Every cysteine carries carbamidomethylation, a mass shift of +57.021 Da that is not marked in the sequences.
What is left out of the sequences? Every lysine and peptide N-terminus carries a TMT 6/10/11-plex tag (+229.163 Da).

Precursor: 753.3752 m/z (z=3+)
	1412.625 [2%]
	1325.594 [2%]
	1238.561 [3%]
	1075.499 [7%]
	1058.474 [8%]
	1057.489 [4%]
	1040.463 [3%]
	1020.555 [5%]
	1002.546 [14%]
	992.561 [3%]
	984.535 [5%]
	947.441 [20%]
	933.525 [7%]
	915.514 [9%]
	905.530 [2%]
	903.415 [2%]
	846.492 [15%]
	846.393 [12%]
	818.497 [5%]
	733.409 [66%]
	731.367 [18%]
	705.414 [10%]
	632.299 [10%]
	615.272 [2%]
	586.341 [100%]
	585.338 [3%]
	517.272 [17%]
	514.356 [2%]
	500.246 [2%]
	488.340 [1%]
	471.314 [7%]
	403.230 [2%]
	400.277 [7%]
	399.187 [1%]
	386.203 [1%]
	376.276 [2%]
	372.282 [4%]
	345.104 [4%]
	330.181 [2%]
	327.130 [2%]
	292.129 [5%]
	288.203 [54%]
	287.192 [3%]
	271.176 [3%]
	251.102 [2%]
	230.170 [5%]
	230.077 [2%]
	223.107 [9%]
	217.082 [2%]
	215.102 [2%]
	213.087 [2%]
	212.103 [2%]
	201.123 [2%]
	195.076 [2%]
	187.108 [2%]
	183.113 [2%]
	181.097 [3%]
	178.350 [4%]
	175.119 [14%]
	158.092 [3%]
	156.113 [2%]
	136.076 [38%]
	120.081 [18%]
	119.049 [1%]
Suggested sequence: GIADFLSSYQTDVDNDLR
Est. probability: 99%
Elemental formula: C95[13C]4H153N24[15N]O35 | Bond coverage: 17 of 17 | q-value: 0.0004 | Order taken from the database: none
Ions assigned:
175.119: y(1)
288.203: y(2)
403.230: y(3)
517.272: y(4)
632.299: y(5)
731.367: y(6)
846.393: y(7)
947.441: y(8)
1075.499: y(9)
1238.561: y(10)
1325.594: y(11)
1412.625: y(12)
287.192: b(1)
400.277: b(2)
471.314: b(3)
586.341: b(4)
733.409: b(5)
846.492: b(6)
933.525: b(7)
1020.555: b(8)
158.092: y(1)-NH3
271.176: y(2)-NH3
386.203: y(3)-NH3
500.246: y(4)-NH3
615.272: y(5)-NH3
1057.489: y(9)-H2O
1058.474: y(9)-NH3
915.514: b(7)-H2O
1002.546: b(8)-H2O
372.282: a(2)
705.414: a(5)
818.497: a(6)
905.530: a(7)
992.561: a(8)
183.113: int. LS-H2O
187.108: int. DV-CO
201.123: int. LS
215.102: int. DV
217.082: int. TD
223.107: int. SY-CO
230.077: int. DN
251.102: int. SY
292.129: int. YQ
345.104: int. DND
120.081: imm(F)
136.076: imm(Y)
230.170: intact tag

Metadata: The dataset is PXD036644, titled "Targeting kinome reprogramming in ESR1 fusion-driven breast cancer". Organisms in this study: Homo sapiens and Mus musculus. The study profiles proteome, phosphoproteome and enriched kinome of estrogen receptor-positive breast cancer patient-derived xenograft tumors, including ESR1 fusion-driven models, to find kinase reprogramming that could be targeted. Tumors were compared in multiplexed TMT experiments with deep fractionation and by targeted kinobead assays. The peptides come from proteins digested with trypsin. The mass spectrometer used was LTQ Orbitrap, with HCD as the fragmentation method.